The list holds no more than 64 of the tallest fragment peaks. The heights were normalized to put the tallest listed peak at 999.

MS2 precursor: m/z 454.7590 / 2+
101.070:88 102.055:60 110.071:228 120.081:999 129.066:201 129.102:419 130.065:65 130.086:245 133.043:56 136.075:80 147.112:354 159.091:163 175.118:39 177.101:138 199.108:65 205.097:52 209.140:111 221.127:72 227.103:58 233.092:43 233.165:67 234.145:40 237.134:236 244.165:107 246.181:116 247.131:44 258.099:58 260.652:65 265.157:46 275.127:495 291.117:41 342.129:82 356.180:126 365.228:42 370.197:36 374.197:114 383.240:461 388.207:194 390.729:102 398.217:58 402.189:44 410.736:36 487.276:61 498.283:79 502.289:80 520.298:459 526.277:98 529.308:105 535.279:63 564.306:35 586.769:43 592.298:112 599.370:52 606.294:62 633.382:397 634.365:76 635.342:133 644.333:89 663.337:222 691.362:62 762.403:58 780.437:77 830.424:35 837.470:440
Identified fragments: 101.070 -> a2; 110.071 -> imm H; 120.081 -> imm F; 129.066 -> b2; 129.102 -> y1-18; 130.086 -> y1-17; 147.112 -> y1; 177.101 -> int. GF-28; 205.097 -> int. GF; 209.140 -> int. HV-28; 237.134 -> int. HV; 246.181 -> y2; 247.131 -> int. HH-28; 260.652 -> y4^2; 275.127 -> int. HH; 365.228 -> y3-18; 383.240 -> y3; 388.207 -> int. LHH; 390.729 -> y6^2; 398.217 -> int. FLH; 487.276 -> int. LHHV; 498.283 -> a5; 502.289 -> y4-18; 520.298 -> y4; 526.277 -> b5; 535.279 -> int. FLHH; 633.382 -> y5; 635.342 -> a6; 663.337 -> b6; 762.403 -> b7; 837.470 -> y7
Suggested sequence: AGFLHHVK (99%)
Elemental formula: C43H65N13O9
Share of listed intensity explained: 75%
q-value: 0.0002
Stretches of unproven order: none

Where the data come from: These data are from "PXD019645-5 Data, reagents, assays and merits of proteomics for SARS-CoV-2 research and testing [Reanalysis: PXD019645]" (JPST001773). The proteins were cleaved with trypsin. MS used: Orbitrap Fusion Lumos.